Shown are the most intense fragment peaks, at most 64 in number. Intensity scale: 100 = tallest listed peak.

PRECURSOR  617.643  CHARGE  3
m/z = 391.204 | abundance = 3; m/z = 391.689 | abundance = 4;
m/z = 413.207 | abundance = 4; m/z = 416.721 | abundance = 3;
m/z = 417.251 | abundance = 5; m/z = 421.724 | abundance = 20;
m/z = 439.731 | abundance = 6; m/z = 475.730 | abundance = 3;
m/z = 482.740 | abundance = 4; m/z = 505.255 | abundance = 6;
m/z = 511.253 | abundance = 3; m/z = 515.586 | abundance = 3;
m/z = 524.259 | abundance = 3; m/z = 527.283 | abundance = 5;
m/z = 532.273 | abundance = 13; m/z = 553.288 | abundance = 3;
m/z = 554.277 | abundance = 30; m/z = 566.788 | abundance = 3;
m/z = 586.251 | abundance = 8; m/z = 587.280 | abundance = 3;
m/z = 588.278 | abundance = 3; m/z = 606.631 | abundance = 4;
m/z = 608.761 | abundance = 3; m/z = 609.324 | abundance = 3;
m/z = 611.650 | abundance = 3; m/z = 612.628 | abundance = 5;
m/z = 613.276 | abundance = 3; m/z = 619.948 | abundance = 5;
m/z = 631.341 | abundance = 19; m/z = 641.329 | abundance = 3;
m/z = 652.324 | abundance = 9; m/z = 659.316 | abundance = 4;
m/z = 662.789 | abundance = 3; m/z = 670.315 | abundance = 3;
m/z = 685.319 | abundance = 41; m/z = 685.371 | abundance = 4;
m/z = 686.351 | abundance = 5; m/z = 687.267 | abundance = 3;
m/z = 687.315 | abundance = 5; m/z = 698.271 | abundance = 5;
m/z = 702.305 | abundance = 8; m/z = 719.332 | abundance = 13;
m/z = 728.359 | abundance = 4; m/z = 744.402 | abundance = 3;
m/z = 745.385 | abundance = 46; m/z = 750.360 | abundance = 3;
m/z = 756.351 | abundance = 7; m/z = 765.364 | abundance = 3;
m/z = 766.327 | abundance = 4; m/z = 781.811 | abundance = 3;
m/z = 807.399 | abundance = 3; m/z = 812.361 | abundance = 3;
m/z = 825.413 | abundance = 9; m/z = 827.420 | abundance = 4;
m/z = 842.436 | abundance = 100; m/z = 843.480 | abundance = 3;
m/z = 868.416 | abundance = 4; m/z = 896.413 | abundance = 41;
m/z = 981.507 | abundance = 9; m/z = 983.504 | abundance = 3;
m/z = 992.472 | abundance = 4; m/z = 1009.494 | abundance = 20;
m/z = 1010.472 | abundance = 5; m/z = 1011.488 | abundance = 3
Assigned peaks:
y3	417.251
y4	532.273
y5	631.341
y6	745.385
y7	842.436
y7++	421.724
b5	554.277
b6	685.319
b7++	391.689
b8	896.413
b9	1009.494
b9++	505.255
y6-NH3	728.359
y7-NH3	825.413
y7-NH3++	413.207
b9-NH3	992.472
a8	868.416
a9	981.507
p-H2O+++	611.650
First choice: VVSHMMPNLPNVDLER
Match probability: 99%
Not ruled out: n/a
Chemical formula: C79H131N23O24S2
Cleavages seen: 9 of 15
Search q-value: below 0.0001
Precursor neutral mass: 1849.907 Da
Order not shown by the fragments: V1-M5, L14-R16

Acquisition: Sampled organism(s): Adineta vaga. Recorded for this sample: material: whole animal soluble protein extract. Proteolytic enzyme: trypsin. Which instrument? timsTOF Pro.